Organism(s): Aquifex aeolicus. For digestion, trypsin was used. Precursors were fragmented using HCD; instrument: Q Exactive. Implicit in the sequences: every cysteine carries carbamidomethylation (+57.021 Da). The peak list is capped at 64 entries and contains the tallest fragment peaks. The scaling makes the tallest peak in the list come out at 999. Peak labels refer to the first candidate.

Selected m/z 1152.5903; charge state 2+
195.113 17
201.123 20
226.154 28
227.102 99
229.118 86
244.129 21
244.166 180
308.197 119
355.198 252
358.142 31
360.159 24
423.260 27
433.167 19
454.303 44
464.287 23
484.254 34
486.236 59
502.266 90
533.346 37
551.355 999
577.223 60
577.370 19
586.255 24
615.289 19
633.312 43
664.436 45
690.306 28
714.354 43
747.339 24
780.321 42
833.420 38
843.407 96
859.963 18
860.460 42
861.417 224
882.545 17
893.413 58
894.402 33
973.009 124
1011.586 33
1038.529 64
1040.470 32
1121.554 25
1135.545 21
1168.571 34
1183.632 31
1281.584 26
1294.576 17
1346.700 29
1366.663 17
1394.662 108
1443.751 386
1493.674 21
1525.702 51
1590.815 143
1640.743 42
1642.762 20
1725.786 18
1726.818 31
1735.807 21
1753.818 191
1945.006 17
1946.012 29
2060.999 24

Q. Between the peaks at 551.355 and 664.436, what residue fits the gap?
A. A difference of 113.081 is observed; it matches leucine or isoleucine (L/I), residue mass 113.084.

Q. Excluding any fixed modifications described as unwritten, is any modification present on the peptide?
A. Modifications to report: none.

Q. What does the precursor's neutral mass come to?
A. 2303.166 Da, calculated as (m/z − 1.00728) × 2.

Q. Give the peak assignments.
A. 244.166 is y_2 | 454.303 is y_4 | 551.355 is y_5 | 664.436 is y_6 | 882.545 is y_8 | 1011.586 is y_9 | 1183.632 is y_11 | 1346.700 is y_12 | 1443.751 is y_13 | 1590.815 is y_14 | 859.963 is y_15++ | 1945.006 is y_17 | 973.009 is y_17++ | 1038.529 is y_18++ | 229.118 is b_2 | 360.159 is b_3 | 586.255 is b_5 | 714.354 is b_6 | 861.417 is b_7 | 1493.674 is b_13 | 747.339 is b_13++ | 1640.743 is b_14 | 1753.818 is b_15 | 2060.999 is b_18 | 226.154 is y_2-H2O | 843.407 is b_7-H2O | 1735.807 is b_15-H2O | 201.123 is a_2 | 833.420 is a_7 | 195.113 is internal-PP | 227.102 is internal-PE | 308.197 is internal-IPP | 355.198 is internal-PEK | 358.142 is internal-EMP | 486.236 is internal-MPEK | 502.266 is internal-PEKF | 1946.012 is y_17 M+1

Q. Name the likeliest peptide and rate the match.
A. {"VEMPEKFPYGDEAFIPPLPK": "99%"}